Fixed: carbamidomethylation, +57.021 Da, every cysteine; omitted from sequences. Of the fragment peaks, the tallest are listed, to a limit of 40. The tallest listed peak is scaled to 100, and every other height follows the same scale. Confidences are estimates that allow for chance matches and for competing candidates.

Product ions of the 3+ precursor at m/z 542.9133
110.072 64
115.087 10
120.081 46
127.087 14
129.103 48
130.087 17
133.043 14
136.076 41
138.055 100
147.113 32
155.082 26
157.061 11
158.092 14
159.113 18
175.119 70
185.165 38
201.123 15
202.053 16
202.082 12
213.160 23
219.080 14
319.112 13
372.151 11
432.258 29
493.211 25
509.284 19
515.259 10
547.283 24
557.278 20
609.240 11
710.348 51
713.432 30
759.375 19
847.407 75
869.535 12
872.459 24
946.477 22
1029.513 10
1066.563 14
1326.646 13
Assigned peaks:
110.072	imm(H)
136.076	imm(Y)
155.082	b2-CH4SO+
158.092	y1-NH3+
175.119	y1+
219.080	b2+
432.258	y4+
547.283	y5+
710.348	y6+
847.407	y7+
946.477	y8+
1029.513	y9-CH4SO+
Top candidate: AM(+15.99)ESVM(+15.99)VHYDGTVR 0.99
Modified residues: oxidation on M2 and oxidation on M6 | Elemental formula: C67H107N19O24S2 | Measured neutral mass: 1625.718 Da | Order not fixed by the main ion series: A1-M2, E3-M6, G11-V13

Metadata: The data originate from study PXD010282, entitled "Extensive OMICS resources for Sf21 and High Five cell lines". Species listed for the study: Spodoptera frugiperda and Trichoplusia ni. Conditions of this sample: strain: Sf21; material: cells; extract: tryptic peptides, high pH reversed-phase prefractionated; method: MaxQuant Andromeda peak list, HCD FTMS. Digestion protease: trypsin. Processing: isotope clusters collapsed and converted to charge 1; other peaks left as measured.